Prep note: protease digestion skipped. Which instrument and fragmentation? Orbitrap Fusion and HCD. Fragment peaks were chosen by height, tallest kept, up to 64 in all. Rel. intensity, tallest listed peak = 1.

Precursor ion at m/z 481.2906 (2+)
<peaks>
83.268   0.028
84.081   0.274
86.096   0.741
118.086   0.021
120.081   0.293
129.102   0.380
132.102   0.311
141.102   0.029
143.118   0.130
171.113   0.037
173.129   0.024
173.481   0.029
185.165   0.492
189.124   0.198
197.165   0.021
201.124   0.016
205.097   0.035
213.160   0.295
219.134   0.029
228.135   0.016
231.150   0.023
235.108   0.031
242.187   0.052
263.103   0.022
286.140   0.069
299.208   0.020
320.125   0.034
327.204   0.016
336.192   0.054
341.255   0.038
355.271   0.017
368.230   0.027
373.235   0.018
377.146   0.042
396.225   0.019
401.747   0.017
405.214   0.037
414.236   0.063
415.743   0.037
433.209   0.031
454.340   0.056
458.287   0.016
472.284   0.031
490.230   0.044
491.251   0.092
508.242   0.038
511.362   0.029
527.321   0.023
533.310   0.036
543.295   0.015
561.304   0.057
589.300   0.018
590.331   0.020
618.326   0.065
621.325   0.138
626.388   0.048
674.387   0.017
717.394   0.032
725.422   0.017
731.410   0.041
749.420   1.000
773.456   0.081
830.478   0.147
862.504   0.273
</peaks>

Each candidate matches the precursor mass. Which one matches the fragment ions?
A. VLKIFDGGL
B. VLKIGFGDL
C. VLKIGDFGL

Candidate C.

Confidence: 95%
Annotated peaks:
- imm(K-NH3), 84.08
- imm(L/I), 86.10
- imm(F), 120.08
- y_1, 132.10
- y_2-H2O, 171.11
- a_2, 185.17
- y_2, 189.12
- internal FG, 205.10
- b_2, 213.16
- internal DF-CO, 235.11
- internal LK, 242.19
- internal DF, 263.10
- internal IGD, 286.14
- internal KIG, 299.21
- internal GDF, 320.13
- y_3, 336.19
- b_3, 341.26
- internal LKI, 355.27
- internal GDFG, 377.15
- internal KIGD, 414.24
- b_8++, 415.74
- y_4-H2O, 433.21
- b_4, 454.34
- prec-H2O++, 472.28
- y_5-H2O, 490.23
- y_5, 508.24
- b_5, 511.36
- y_6, 621.33
- b_6, 626.39
- y_7-H2O, 731.41
- y_7, 749.42
- b_7, 773.46
- b_8, 830.48
- y_8, 862.50